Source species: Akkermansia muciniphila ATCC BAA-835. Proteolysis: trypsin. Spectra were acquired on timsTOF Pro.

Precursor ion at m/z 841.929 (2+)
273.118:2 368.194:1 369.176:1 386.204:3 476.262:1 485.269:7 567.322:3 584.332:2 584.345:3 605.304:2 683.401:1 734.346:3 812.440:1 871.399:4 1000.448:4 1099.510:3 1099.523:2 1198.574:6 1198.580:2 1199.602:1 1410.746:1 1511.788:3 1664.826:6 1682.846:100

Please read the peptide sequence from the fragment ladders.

Neutral precursor mass: 1681.843 Da, from m/z 841.929 at charge 2+.

For the y series, read from the C-terminus and start from water plus a proton (19.018):
y 476.262: +457.244 = a gap, not read here
y 605.304: +129.042 = E
y 734.346: +129.042 = E
y 871.399: +137.053 = H
y 1000.448: +129.049 = E
y 1099.523: +99.075 = V
y 1198.580: +99.057 = V
y 1410.746: +212.166 = a gap (could be L/I + V, in either order)
y 1511.788: +101.042 = T
Between the last y ion and the whole peptide (MH+): 171.06 = a gap (could be G + N, in either order)

b fragments, read from the N-terminus, starting with one proton (1.007):
b 273.118: +272.111 = a gap, not read here
b 386.204: +113.086 = L/I
b 485.269: +99.065 = V
b 584.345: +99.076 = V
b 683.401: +99.056 = V
b 812.440: +129.039 = E

The steps fix (171.06 Da)TLVVVEHEE(457.244 Da), where a mass stands for residues that they leave open. Leu and Ile weigh the same, so both are written L.

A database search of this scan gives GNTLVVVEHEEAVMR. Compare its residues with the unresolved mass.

171.06 = GN (calculated 171.064)
457.244 = AVMR (calculated 457.247)
Calculated mass 1681.846 Da; observed 1681.843 Da.

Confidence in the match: 99%
Peak annotations:
- prec, 1682.846
- b5, 485.269
- y8, 1000.448
- y7, 871.399
- b6-NH3, 567.322
- y13, 1511.788
- b4, 386.204
- y6, 734.346
- b6, 584.345
- b3, 273.118
- y10, 1198.580
- y5, 605.304
- y9, 1099.523
- y12, 1410.746
- b4-NH3, 369.176
- y4, 476.262
- b7, 683.401
- b4-H2O, 368.194
- b8, 812.440